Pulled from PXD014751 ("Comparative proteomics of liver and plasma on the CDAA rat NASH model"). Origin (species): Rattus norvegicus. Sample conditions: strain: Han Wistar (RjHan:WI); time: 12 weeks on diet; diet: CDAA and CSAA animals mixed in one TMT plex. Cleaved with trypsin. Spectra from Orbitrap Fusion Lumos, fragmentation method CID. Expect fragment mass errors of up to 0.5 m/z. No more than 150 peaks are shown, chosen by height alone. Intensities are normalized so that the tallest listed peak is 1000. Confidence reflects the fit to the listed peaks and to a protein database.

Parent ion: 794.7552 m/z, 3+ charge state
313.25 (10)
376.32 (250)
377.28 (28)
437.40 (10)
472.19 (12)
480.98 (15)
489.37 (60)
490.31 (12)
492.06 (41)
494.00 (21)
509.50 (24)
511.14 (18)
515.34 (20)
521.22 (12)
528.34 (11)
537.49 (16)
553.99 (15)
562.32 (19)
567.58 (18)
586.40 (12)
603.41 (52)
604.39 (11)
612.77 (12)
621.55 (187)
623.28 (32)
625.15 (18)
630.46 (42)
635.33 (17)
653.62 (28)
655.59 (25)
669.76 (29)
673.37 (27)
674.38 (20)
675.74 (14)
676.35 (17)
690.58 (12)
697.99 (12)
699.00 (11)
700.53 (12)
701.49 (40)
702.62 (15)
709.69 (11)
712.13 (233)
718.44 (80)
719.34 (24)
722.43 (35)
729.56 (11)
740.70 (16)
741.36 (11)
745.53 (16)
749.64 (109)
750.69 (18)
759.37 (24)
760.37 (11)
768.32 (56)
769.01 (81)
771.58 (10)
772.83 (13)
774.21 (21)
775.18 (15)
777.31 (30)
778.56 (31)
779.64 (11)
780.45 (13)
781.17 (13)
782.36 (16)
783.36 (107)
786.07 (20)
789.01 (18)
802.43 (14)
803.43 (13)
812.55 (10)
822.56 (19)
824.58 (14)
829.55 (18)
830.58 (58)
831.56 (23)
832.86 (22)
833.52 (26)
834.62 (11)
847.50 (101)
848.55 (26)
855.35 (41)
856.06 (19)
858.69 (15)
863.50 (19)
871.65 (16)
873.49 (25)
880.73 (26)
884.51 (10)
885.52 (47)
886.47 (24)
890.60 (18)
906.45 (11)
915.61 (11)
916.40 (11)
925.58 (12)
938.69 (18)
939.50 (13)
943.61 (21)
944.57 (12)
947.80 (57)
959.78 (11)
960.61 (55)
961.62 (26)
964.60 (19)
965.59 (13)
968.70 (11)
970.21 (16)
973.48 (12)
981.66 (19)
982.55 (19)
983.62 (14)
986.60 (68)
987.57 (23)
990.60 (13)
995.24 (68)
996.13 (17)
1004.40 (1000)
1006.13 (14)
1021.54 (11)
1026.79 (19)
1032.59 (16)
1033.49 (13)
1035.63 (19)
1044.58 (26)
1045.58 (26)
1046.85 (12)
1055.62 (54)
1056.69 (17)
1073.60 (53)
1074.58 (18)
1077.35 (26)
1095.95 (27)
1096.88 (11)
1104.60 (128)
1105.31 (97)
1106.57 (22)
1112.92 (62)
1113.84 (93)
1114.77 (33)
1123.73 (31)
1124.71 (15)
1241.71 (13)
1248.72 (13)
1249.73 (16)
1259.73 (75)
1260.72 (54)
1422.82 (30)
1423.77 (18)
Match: [TMT6plex]-SVVDENLSWYLEDNIK[TMT6plex]
Probability correct: 0.99
PTMs: a TMT 6/10/11-plex tag on the N-terminus and a TMT 6/10/11-plex tag on K16
Chemical formula: C102[13C]8H170N22[15N]2O34
Mass error: -3.5 ppm
Matched intensity: 48%
Backbone bonds with an ion: 10 of 15
From protein: Ceruloplasmin (Cp, P13635)
Observed mass: 2381.244 Da
Fragment matches:
mz,ion
376.32,y1
377.28,y1 13C
489.37,y2
490.31,y2 13C
603.41,y3
604.39,y3 13C
621.55,b9-H2O(2+)
655.59,y8(2+)
712.13,b10(2+)
718.44,y4
719.34,y4 13C
847.50,y5
848.55,y5 13C
873.49,b6
960.61,y6
961.62,y6 13C
986.60,b7
987.57,b7 13C
1004.40,b15(2+)
1055.62,b8-H2O
1056.69,b8-H2O 13C
1073.60,b8
1074.58,b8 13C
1106.57,y7-NH3
1123.73,y7
1124.71,y7 13C
1259.73,b9
1260.72,b9 13C
1422.82,b10
1423.77,b10 13C